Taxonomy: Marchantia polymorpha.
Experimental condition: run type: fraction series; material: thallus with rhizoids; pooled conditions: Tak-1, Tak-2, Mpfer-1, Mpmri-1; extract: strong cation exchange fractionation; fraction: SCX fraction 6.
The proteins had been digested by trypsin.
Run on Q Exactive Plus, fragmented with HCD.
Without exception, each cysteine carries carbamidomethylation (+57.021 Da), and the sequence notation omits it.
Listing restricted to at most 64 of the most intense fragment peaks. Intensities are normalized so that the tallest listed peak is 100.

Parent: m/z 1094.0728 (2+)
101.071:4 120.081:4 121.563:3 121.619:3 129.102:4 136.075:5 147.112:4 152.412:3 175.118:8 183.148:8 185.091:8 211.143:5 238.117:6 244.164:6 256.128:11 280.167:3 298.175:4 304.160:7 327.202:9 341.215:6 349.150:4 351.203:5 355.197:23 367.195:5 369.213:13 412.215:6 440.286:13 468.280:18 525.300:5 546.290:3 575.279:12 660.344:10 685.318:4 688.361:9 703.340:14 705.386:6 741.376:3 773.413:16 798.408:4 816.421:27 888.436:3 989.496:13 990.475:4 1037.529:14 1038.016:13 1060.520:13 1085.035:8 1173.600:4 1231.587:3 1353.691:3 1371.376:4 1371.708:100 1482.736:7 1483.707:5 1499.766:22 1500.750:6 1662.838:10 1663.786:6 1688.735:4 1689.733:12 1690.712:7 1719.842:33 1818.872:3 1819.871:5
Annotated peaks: {"y1 +R": 175.118, "y2 +E": 304.160, "y4 +LQ[Deamidated]": 546.290, "y7 +LGG": 773.413, "y8 +D": 888.436, "y9 +T": 989.496, "y10 +A": 1060.520, "y11 +L": 1173.600, "y13 +PT": 1371.708, "y14 +Q": 1499.766, "y15 +Y": 1662.838, "y16 +G": 1719.842, "y20(2+)": 1037.529, "b2 +IP": 211.143, "b3 +S": 298.175, "b4 +A": 369.213, "b5 +V": 468.280, "b6 +G": 525.300, "b7 +Y": 688.361, "b8 +Q": 816.421, "y13-H2O": 1353.691, "y14-NH3": 1482.736, "y14-H2O(2+)": 741.376, "b3-H2O": 280.167, "b4-H2O": 351.203, "b8-H2O": 798.408, "a2": 183.148, "a4": 341.215, "a5": 440.286, "PS internal": 185.091, "PSA-H2O internal": 238.117, "PSA internal": 256.128, "GYQ internal": 349.150, "PSAV internal": 355.197, "PSAVG internal": 412.215, "PSAVGY internal": 575.279, "imm(Q)": 101.071, "imm(Y)": 136.075}
Sequence: IPSAVGYQPTLATDLGGLQ[Deamidated]ER
Conf.: probable
PTMs: deamidation on Q19 | Calculated mass: 2186.1219 Da | Mass error: +4.2 ppm | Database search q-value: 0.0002 | Source protein: ATP synthase subunit beta (AXG93_1502s1050, A0A176WFE7) | Location: 356-376 | Protein's organism: Marchantia polymorpha | Measured neutral mass: 2186.131 Da